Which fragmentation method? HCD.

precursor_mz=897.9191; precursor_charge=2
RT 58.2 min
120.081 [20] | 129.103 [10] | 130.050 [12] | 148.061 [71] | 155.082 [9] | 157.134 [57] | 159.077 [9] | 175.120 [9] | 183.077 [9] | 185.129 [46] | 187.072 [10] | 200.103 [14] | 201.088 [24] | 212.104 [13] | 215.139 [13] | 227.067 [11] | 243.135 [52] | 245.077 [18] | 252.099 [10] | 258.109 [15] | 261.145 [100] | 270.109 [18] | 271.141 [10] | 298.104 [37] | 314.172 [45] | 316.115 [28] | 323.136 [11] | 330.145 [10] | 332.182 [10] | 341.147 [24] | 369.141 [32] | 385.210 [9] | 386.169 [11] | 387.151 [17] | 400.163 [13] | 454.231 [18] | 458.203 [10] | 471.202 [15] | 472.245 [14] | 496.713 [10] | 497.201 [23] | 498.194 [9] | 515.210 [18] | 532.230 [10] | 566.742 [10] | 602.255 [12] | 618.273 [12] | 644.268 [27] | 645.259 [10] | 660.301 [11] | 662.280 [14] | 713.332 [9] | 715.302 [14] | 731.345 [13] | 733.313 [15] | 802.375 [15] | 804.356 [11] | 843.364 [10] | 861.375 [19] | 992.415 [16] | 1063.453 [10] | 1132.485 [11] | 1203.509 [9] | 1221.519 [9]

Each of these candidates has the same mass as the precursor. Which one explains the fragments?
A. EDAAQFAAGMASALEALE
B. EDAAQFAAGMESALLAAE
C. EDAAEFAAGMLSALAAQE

(A)

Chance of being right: 99%
Interpreted peaks:
y2: 261.145
y1: 148.061
internal AL-CO: 157.134
y2-H2O: 243.135
internal AL: 185.129
y3-H2O: 314.172
b3-H2O: 298.104
b4-H2O: 369.141
b3: 316.115
b6-H2O: 644.268
internal EA: 201.088
b5-H2O: 497.201
imm F: 120.081
b9: 861.375
b5: 515.210
b2: 245.077
b4: 387.151
b10: 992.415
b7: 733.313
internal DAA: 258.109
b6: 662.280
internal AQ: 200.103
b7-H2O: 715.302
y1-H2O: 130.050
b2-H2O: 227.067
b8: 804.356
b12-H2O: 1132.485
internal DAAQ: 386.169
b6-NH3: 645.259
b9-H2O: 843.364
internal AAQ: 271.141
b11: 1063.453
y3: 332.182
internal DA: 187.072
internal ALEA: 385.210
internal EA-H2O: 183.077
internal AS: 159.077
b13-H2O: 1203.509
b13: 1221.519